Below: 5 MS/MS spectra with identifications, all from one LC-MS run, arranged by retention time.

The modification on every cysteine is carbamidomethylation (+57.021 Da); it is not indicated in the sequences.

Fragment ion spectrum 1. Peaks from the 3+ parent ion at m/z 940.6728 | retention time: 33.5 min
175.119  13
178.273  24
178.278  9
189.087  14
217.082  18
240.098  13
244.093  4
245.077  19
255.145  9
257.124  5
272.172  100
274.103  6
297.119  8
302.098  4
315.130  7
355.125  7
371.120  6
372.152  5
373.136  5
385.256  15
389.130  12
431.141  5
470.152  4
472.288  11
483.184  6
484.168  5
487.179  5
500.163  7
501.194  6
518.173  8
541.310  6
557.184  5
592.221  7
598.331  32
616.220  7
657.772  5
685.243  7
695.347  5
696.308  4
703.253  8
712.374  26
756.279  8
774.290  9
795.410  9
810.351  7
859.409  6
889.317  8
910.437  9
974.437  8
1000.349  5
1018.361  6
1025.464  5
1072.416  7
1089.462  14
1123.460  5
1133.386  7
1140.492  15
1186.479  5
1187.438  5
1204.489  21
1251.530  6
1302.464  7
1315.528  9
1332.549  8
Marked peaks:
  175.119 y1 +R
  272.172 y2 +P
  385.256 y3 +L
  472.288 y4 +S
  696.308 y6 +GS(ph)
  810.351 y7 +N
  1072.416 y9 +DM(ox)
  1187.438 y10 +D
  1302.464 y11 +D
  217.082 b2 +SE
  274.103 b3 +G
  389.130 b4 +D
  518.173 b5 +E
  703.253 b7 +GQ
  774.290 b8 +A
  889.317 b9 +D
  1018.361 b10 +E
  1133.386 b11 +D
  255.145 y2-NH3
  541.310 y5-H3PO4
  598.331 y6-H3PO4
  712.374 y7-H3PO4
  859.409 y8-H3PO4
  974.437 y9-H3PO4
  1089.462 y10-H3PO4
  1204.489 y11-H3PO4
  1332.549 y12-H3PO4
  371.120 b4-H2O
  500.163 b5-H2O
  557.184 b6-H2O
  685.243 b7-H2O
  756.279 b8-H2O
  1000.349 b10-H2O
  189.087 a2
  244.093 int. QD
  245.077 int. DE
  257.124 int. QQ
  297.119 int. EGQ-H2O
  302.098 int. EGD
  315.130 int. EGQ
  355.125 int. DEQ-H2O
  372.152 int. QQD
  373.136 int. DEQ
  431.141 int. EGDE
  487.179 int. QQDD
  501.194 int. DEQQ
Leading candidate: SEGDEGQADEDEQQDDDM(ox)NGS(ph)SLPR
Est. probability: 95%

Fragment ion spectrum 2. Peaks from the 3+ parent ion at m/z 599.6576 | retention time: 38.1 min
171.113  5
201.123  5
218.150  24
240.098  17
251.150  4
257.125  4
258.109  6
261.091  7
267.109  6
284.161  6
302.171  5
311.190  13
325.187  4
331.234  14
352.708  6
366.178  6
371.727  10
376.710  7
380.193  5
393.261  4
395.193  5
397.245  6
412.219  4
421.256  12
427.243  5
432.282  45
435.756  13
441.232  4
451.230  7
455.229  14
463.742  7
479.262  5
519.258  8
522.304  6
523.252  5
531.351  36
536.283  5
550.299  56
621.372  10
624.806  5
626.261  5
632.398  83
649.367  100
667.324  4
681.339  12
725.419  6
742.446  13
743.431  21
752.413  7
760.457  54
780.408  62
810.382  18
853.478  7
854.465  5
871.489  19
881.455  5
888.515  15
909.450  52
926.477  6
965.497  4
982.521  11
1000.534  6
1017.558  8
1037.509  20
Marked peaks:
  218.150 y2 +AK
  331.234 y3 +I
  432.282 y4 +T
  531.351 y5 +V
  632.398 y6 +T
  760.457 y7 +Q
  888.515 y8 +Q
  1017.558 y9 +E
  171.113 b2 +VA
  421.256 b4 +IH
  550.299 b5 +E
  649.367 b6 +V
  325.187 b6++
  780.408 b7 +M
  909.450 b8 +E
  455.229 b8++
  1037.509 b9 +Q
  519.258 b9++
  201.123 y2-NH3
  742.446 y7-H2O
  743.431 y7-NH3
  371.727 y7-H2O++
  871.489 y8-NH3
  435.756 y8-H2O++
  1000.534 y9-NH3
  624.806 b11-H2O++
  393.261 a4
  522.304 a5
  621.372 a6
  752.413 a7
  881.455 a8
  240.098 int. EQ-H2O
  251.150 int. IH
  257.125 int. QQ
  258.109 int. EQ
  261.091 int. ME
  267.109 int. HE
  284.161 int. TVT-H2O
  302.171 int. TVT
  366.178 int. HEV
  380.193 int. IHE
  451.230 int. AIHE
  479.262 int. IHEV
Leading candidate: VAIHEVMEQQTVTIAK
Est. probability: 99%

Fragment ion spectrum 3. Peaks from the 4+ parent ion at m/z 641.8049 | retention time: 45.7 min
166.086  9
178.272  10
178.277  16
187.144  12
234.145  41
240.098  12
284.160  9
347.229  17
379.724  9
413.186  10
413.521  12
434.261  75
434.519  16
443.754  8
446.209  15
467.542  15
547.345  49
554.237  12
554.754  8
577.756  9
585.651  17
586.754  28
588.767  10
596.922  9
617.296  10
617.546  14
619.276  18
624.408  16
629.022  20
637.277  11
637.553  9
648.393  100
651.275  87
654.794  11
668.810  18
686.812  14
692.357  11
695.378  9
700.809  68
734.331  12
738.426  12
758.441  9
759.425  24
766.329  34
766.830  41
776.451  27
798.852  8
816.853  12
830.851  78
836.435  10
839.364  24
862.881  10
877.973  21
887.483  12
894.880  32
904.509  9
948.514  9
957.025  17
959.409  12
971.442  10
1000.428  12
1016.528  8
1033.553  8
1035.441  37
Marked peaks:
  234.145 y2 +SK
  347.229 y3 +I
  434.261 y4 +S
  547.345 y5 +I
  648.393 y6 +T
  776.451 y7 +Q
  904.509 y8 +Q
  1033.553 y9 +E
  1035.441 b9
  586.754 b10++ +H
  651.275 b11++ +E
  434.519 b11+++
  700.809 b12++ +V
  467.542 b12+++
  766.329 b13++ +M
  830.851 b14++ +E
  554.237 b14+++
  894.880 b15++ +Q
  596.922 b15+++
  758.441 y7-H2O
  759.425 y7-NH3
  379.724 y7-H2O++
  887.483 y8-NH3
  443.754 y8-H2O++
  1016.528 y9-NH3
  971.442 b9-CH4SO
  1000.428 b17-H2O++
  637.553 prec-NH3++++
  766.830 b13++ isotope
Leading candidate: M(ox)DESDRTAIHEVMEQQTISISK
Est. probability: 99%

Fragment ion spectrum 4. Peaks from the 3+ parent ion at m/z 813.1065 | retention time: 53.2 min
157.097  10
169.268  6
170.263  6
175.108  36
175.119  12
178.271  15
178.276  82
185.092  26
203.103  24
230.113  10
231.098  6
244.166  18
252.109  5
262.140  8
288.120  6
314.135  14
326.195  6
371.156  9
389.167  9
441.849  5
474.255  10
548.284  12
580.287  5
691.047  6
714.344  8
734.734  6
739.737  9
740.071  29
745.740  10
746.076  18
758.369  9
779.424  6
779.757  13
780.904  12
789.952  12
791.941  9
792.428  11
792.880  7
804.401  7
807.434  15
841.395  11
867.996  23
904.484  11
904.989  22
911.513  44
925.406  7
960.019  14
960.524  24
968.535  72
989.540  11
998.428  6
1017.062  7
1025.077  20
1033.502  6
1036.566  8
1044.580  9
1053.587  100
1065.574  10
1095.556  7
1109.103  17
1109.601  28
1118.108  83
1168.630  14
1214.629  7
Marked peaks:
  789.952 y14++
  867.996 y16++ +GV
  911.513 y17++ +S
  968.535 y18++ +N
  1025.077 y19++ +L
  1053.587 y20++ +G
  1118.108 y21++ +E
  745.740 y21+++
  1168.630 y22++ +T
  779.424 y22+++
  203.103 b2 +TT
  389.167 b4 +EG
  960.019 y18-NH3++
  1044.580 y20-H2O++
  1109.103 y21-H2O++
  1109.601 y21-NH3++
  185.092 b2-H2O
  314.135 b3-H2O
  371.156 b4-H2O
  175.108 a2
  807.434 prec-NH3+++
  157.097 int. GV
  231.098 int. TE
  288.120 int. TEG
  746.076 y21+++ isotope
  779.757 y22+++ isotope
  960.524 y18-NH3++ isotope
Leading candidate: TTEGLNSGVTGLRSLGVRDLTYK
Est. probability: 90%

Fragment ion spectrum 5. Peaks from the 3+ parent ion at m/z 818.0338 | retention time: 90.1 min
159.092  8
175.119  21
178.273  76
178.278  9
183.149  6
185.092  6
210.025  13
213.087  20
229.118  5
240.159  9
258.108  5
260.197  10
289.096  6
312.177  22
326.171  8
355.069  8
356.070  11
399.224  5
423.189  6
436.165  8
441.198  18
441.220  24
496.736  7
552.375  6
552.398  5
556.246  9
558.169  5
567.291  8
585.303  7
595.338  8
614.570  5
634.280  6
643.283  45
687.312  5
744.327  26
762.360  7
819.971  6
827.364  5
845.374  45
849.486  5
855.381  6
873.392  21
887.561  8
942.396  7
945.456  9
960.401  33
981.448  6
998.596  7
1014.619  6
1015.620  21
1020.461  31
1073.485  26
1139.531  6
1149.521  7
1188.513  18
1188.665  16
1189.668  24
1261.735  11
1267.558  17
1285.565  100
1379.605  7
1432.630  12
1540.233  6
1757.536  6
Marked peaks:
  175.119 y1 +R
  312.177 y2 +H
  441.220 y3 +E
  556.246 y4 +D
  643.283 y5 +S
  744.327 y6 +T
  845.374 y7 +T
  423.189 y7++
  960.401 y8 +D
  1073.485 y9 +L
  1188.513 y10 +D
  1285.565 y11 +P
  1432.630 y12 +F
  585.303 b5
  873.392 b7 +CQ
  1020.461 b8 +F
  1379.605 b11 +FPD
  827.364 y7-H2O
  942.396 y8-H2O
  1267.558 y11-H2O
  634.280 y11-H2O++
  567.291 b5-H2O
  855.381 b7-H2O
  1149.521 b9-H2O
  185.092 int. PS
  213.087 int. PD
  229.118 int. DL
  289.096 int. CQ
  326.171 int. PDL
  399.224 int. PSLT
  436.165 int. CQF
  441.198 int. PDLD
  687.312 int. PSLTCQ
  159.092 immonium W
Leading candidate: WPSLTCQFFPDLDTTSDEHR
Est. probability: 98%

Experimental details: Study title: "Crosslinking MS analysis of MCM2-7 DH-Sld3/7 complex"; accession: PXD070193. The sample was prepared from Saccharomyces cerevisiae. Conditions of this sample: run type: fraction series; material: purified MCM2-7 double hexamer-Sld3/Sld7 protein complex; treatment: BS3 crosslinking; dose: 5 mM BS3; extract: tryptic peptides, size exclusion enriched crosslinked peptides; fraction: SEC fraction 9. Proteolysis was carried out with trypsin. Source instrument: Orbitrap Fusion Lumos.